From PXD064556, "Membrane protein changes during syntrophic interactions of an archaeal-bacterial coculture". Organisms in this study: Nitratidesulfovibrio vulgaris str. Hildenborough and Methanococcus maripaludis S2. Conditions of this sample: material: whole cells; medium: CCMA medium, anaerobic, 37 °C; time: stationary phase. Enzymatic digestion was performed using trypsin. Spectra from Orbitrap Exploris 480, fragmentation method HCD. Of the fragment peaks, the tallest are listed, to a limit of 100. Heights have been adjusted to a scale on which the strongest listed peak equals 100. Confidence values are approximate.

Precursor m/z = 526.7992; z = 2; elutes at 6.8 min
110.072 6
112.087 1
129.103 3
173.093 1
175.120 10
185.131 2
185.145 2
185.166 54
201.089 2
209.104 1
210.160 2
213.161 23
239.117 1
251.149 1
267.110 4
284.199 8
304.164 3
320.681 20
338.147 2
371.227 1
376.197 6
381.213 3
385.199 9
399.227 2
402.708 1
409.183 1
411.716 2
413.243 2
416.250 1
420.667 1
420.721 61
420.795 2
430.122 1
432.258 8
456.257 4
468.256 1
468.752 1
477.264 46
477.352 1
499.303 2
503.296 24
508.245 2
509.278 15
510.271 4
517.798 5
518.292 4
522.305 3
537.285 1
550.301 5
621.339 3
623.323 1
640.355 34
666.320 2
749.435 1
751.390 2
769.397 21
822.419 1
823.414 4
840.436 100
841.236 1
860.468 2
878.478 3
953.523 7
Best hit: VIAEHAKER (secure)
Elemental formula: C45H77N15O14
Monoisotopic mass: 1051.5774 Da
Mass error: +6.1 ppm
Bonds covered: 8 of 8
Protein: Elongation factor G (DVU_0881, Q72DP8)
Position in protein: 677-685
Species: Nitratidesulfovibrio vulgaris
Neutral mass: 1051.584 Da
Order not fixed by the main ion series: none
Annotated peaks: y1 +R at 175.120 | y2 +E at 304.164 | y3 +K at 432.258 | y4 +A at 503.296 | y5 +H at 640.355 | y5²⁺ at 320.681 | y6 +E at 769.397 | y6²⁺ at 385.199 | y7 +A at 840.436 | y7²⁺ at 420.721 | y8 +I at 953.523 | y8²⁺ at 477.264 | b2 +VI at 213.161 | b3 +A at 284.199 | b4 +E at 413.243 | b5 +H at 550.301 | b6 +A at 621.339 | b7 +K at 749.435 | b8 +E at 878.478 | y5-NH3 at 623.323 | y6-H2O at 751.390 | y6-H2O²⁺ at 376.197 | y7-H2O at 822.419 | y7-NH3 at 823.414 | y7-H2O²⁺ at 411.716 | y8-H2O²⁺ at 468.256 | y8-NH3²⁺ at 468.752 | b8-H2O at 860.468 | a2 at 185.166 | a5 at 522.305 | p-H2O²⁺ at 517.798 | internal AE-CO at 173.093 | internal AE at 201.089 | internal HA at 209.104 | internal EH-CO at 239.117 | internal EH at 267.110 | internal AEH at 338.147 | internal AEHA at 409.183 | imm. H at 110.072 | imm. R-NH3 at 112.087